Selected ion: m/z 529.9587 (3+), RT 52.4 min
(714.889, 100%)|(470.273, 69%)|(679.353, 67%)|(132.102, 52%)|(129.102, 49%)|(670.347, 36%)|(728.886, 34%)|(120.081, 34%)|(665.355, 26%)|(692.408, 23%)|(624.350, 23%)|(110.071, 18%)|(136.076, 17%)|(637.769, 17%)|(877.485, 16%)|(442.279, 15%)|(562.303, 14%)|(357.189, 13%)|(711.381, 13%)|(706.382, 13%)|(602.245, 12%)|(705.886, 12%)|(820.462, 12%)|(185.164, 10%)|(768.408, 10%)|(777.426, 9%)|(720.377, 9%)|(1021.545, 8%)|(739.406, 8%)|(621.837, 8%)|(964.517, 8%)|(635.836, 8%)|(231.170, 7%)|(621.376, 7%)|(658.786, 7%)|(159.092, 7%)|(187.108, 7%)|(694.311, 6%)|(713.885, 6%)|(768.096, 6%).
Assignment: REALPGSGQARFSVL
Certainty: 99%
Also possible: none close
Formula: C69H114N22O21
Calculated monoisotopic mass: 1586.8529 Da
Error: +0.9 ppm
Share of listed intensity explained: 59%
Bond coverage: 12 of 14
Measured neutral mass: 1586.854 Da
Residues whose order the peaks leave open: R1-A3
Ions assigned: F immonium (120.081) | y1 (132.102) | internal-SV (187.108) | y2 (231.170) | b3 (357.189) | a4 (442.279) | b4 (470.273) | b11^2+ (562.303) | y5 (621.376) | b6 (624.350) | b12^2+ (635.836) | b13-H2O^2+ (670.347) | b13^2+ (679.353) | y6 (692.408) | b7 (711.381) | b14-NH3^2+ (720.377) | b14^2+ (728.886) | b8 (768.408) | y7 (820.462) | y8 (877.485) | y9 (964.517) | y10 (1021.545)

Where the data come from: Species in the dataset: Escherichia coli and Homo sapiens. The study asks whether proteasome-derived peptides act as antimicrobial defense peptides and how proteasome composition changes during bacterial infection. A549 lung epithelial cells were infected with Salmonella enterica for 1 or 4 hours in triplicate and analysed by whole-cell shotgun proteomics, peptidomics of proteasome-derived peptides (MAPP) and proteasome pull-down proteomics. Experimental condition: strain: A549; material: cells. The spectra come from peptides that were not subjected to protease digestion. MS/MS on Orbitrap Exploris 480, fragmentation by HCD.